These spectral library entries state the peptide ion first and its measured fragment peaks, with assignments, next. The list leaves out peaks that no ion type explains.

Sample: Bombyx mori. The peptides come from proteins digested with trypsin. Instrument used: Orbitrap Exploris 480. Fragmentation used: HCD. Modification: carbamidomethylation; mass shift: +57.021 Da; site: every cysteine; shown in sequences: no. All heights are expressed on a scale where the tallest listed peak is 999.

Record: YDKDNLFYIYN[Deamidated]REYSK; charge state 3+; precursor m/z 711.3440
199.109 37 y3++
200.141 57 internal NL-CO
228.136 58 internal NL
230.079 173 internal DN
233.167 35 internal LF-CO
234.147 105 y2
244.131 105 internal DK
249.161 152 internal YI-CO
251.104 133 a2
261.162 42 internal LF
277.156 44 internal YI
279.099 66 b2
341.683 59 y5++
343.164 128 internal DNL
375.208 46 internal NLF
397.213 40 y3
399.197 74 y6++
480.728 117 y7++
490.235 67 internal DNLF
504.213 49 b4-H2O
522.225 80 b4
537.269 62 y8++
618.805 56 y9++
636.266 137 b5
682.358 185 y5
692.340 47 y10++
721.362 62 a6
732.326 85 b6-NH3
749.352 335 b6
779.376 98 y6-H2O
780.363 112 y6-NH3
797.385 511 y6
863.417 51 y13++
868.421 56 a7
878.415 43 b7-H2O
879.396 104 b7-NH3
896.421 264 b7
942.438 143 y7-H2O
943.427 133 y7-NH3
960.449 999 y7
1031.492 47 a8
1055.518 63 y8-H2O
1059.486 144 b8
1073.534 412 y8
1172.576 37 b9
1218.582 57 y9-H2O
1236.599 355 y9
1383.670 138 y10
Confidence: near certain

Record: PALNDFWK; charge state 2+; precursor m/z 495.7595
120.082 378 F immonium
129.103 267 y1-H2O
130.087 340 y1-NH3
141.103 999 a2
147.114 378 y1
157.135 92 internal AL-CO
159.093 671 W immonium
169.098 750 b2
185.130 91 internal AL
228.136 62 internal LN
230.079 147 internal ND
235.108 19 internal DF-CO
263.104 21 internal DF
282.183 80 b3
315.183 27 y2-H2O
316.167 73 y2-NH3
333.194 394 y2
343.164 226 internal LND
377.148 174 internal NDF
396.230 64 b4
414.201 124 internal ALND
449.183 42 internal DFW
480.264 110 y3
490.233 36 internal LNDF
511.256 128 b5
595.291 56 y4
630.326 22 a6
658.330 18 b6
692.315 19 y5-NH3
709.335 63 y5
822.421 62 y6
893.465 46 y7
Confidence: near certain

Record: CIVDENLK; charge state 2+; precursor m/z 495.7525
129.103 405 y1-H2O
130.087 174 y1-NH3
133.044 182 a1
147.114 249 y1
246.129 999 a2
260.198 70 y2
274.124 107 b2
344.147 34 internal VDE
359.121 84 internal DEN
374.243 54 y3
458.190 72 internal VDEN
472.206 32 internal DENL
485.274 32 y4-H2O
503.288 89 y4
601.291 23 y5-NH3
618.314 165 y5
717.383 398 y6
830.467 45 y7
Confidence: near certain